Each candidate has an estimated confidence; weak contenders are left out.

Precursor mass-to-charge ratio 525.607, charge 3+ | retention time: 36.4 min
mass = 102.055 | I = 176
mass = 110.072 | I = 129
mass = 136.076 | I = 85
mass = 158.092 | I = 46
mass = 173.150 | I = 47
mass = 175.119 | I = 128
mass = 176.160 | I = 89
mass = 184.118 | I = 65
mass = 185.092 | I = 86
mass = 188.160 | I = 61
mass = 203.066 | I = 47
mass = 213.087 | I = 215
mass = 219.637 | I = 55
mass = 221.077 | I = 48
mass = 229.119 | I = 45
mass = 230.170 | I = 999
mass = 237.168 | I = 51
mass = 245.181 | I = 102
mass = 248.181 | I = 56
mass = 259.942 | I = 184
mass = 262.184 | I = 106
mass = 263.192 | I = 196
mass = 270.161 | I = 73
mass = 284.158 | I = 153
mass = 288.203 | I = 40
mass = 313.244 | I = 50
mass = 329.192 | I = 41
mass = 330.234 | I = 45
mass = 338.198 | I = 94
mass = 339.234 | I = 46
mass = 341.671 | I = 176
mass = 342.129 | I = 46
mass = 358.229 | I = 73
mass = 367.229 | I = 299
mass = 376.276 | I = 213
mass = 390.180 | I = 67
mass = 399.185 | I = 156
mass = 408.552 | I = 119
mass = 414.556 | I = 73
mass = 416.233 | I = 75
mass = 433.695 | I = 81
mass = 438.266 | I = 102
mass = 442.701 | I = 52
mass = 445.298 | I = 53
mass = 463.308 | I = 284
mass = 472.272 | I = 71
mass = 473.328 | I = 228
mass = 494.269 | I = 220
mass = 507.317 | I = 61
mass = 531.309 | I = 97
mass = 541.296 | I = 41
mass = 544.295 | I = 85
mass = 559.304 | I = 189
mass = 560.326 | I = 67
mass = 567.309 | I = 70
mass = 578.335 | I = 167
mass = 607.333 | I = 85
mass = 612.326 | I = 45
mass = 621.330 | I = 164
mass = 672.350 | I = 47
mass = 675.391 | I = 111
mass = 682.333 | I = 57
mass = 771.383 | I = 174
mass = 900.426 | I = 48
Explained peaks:
- 221.077: y2
- 367.229: b1
- 184.118: b1^2
- 438.266: b2
- 219.637: b2^2
- 567.309: b3
- 284.158: b3^2
- 682.333: b4
- 341.671: b4^2
- 399.185: b5^2
- 442.701: b6^2
- 621.330: b7^2
- 203.066: y2-18
- 390.180: b5-18^2
- 433.695: b6-18^2
- 612.326: b7-18^2
- 339.234: a1
- 560.326: internal DSK(+229.16)
- 102.055: Imm-E
- 110.072: Imm-H
- 230.170: cleaved tag
Likeliest peptide: (+229.16)-HAEDDSK(+229.16)IDS (confidence 90%)
PTMs: a TMT 6/10/11-plex tag on the N-terminus and a TMT 6/10/11-plex tag on K7
Monoisotopic mass: 1573.7990 Da
Matched intensity: 41%
Cleavages seen: 8 of 9
Precursor neutral mass: 1573.799 Da
Stretches of unproven order: D9-S10
Looks chimeric with: (+229.16)-QGGSPDEPDSK(+229.16)/3 at m/z 525.61, with y1 376.276, y2 463.308, b3 472.272, b4 559.304, y3 578.335, y4 675.391, b6 771.383, b7 900.426

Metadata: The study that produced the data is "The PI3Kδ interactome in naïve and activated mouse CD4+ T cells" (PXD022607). Taxon: Mus musculus. The sample: material: CD4+ T cell blasts; extract: streptavidin affinity purification; mixed: p110δ-AviTag vs control pull-down, unstimulated vs TCR-stimulated. Proteolysis: trypsin. Instrument and fragmentation method: Q Exactive Plus, HCD.